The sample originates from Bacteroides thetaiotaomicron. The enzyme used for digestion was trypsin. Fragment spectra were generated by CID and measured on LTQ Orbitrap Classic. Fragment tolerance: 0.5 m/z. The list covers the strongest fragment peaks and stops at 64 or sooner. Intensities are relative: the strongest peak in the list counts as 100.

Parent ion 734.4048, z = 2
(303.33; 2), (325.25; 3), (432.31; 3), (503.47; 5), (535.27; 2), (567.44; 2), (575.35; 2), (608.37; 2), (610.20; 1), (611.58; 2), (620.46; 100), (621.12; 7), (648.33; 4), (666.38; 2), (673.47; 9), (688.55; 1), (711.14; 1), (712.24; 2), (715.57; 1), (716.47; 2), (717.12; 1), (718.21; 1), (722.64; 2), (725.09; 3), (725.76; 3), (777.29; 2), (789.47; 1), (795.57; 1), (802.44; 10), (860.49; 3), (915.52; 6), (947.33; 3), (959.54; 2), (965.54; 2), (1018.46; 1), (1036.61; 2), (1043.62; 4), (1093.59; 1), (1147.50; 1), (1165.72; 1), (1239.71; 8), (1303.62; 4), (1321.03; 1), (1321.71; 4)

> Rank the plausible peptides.
EVPVQLEGLAEGVK (prob. 99%)

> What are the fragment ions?
y12^2 (620.46); y8 (802.44); y7 (673.47); y12 (1239.71); y9 (915.52); y5 (503.47); y10 (1043.62); b6-H2O (648.33); b13-H2O (1303.62); y4 (432.31); b10 (1036.61); b9 (965.54); b6 (666.38)